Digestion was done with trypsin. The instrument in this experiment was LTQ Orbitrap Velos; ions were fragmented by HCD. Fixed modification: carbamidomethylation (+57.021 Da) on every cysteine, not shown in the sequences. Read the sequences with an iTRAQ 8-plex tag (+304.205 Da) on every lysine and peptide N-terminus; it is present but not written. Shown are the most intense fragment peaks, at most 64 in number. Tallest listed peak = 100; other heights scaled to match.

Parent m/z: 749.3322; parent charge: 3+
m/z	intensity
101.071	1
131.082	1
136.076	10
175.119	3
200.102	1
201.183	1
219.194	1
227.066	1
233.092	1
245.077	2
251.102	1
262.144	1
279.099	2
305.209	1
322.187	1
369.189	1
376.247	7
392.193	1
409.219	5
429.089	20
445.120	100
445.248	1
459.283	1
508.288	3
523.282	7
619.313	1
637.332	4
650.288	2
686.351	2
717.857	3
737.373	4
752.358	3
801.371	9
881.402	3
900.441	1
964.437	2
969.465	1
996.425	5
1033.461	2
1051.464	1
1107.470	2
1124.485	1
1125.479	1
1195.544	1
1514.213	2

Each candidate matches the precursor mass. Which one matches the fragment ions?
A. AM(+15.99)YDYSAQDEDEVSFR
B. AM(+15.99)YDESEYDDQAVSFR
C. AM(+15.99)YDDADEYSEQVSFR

AM(+15.99)YDYSAQDEDEVSFR, listed as A.

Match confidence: very high
Assigned peaks:
175.119 y1
322.187 y2
409.219 y3
508.288 y4
637.332 y5
752.358 y6
881.402 y7
996.425 y8
1124.485 y9
376.247 b1
523.282 b2
686.351 b3
801.371 b4
964.437 b5
1051.464 b6
392.193 y3-NH3
619.313 y5-H2O
1107.470 y9-NH3
459.283 b2-CH4SO
737.373 b4-CH4SO
900.441 b5-CH4SO
1033.461 b6-H2O
101.071 immonium Q
136.076 immonium Y
305.209 intact tag
1125.479 y9 isotope